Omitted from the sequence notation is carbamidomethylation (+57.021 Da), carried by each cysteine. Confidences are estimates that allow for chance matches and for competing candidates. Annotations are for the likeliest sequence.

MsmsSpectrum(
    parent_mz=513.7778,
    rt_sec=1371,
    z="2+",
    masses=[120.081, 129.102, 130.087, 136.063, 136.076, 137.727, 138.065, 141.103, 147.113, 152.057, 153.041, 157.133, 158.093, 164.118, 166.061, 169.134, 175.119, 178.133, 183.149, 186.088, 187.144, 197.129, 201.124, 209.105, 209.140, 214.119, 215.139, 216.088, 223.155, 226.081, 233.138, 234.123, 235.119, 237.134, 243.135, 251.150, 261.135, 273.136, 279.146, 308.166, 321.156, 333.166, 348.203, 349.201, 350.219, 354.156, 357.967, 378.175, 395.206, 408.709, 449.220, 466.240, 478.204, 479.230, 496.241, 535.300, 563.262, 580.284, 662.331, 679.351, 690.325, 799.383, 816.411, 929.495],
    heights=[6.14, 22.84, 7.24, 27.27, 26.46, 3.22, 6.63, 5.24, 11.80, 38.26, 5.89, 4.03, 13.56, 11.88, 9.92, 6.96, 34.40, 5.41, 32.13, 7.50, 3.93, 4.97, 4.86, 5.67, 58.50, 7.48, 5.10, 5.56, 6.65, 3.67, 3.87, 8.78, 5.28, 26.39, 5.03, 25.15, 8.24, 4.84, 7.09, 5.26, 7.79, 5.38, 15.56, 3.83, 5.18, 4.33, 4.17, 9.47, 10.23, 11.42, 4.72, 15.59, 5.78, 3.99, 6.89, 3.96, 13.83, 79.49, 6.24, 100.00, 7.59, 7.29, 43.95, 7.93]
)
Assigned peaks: 175.12 [y1], 395.21 [y3], 466.24 [y4], 580.28 [y5], 679.35 [y6], 816.41 [y7], 408.71 [y7++], 929.50 [y8], 348.20 [b3], 158.09 [y1-NH3], 321.16 [y2-NH3], 378.18 [y3-NH3], 563.26 [y5-NH3], 662.33 [y6-NH3], 799.38 [y7-NH3], 308.17 [b6-NH3++], 183.15 [a2], 186.09 [internal NA], 209.14 [internal HV-CO], 214.12 [internal VN], 223.16 [internal LH-CO], 237.13 [internal HV], 251.15 [internal LH], 350.22 [internal LHV], 136.08 [imm Y]
Leading candidate: PLHVNAGYR - 99%
Modified residues: none
Precursor error: +0.4 ppm
Intensity explained: 66%
Cleavages seen: 7 of 8
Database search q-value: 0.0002
Species: Proteus mirabilis
Observed mass: 1025.541 Da

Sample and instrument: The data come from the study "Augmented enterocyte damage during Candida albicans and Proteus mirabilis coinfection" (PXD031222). Organisms in this study: Candida albicans and Proteus mirabilis HI4320. Conditions of this sample: strain: HI4320; medium: KBM cell culture medium; treatment: none (unconditioned medium); time: 5 h. Enzyme: trypsin. Mass spectrometer used: Q Exactive HF.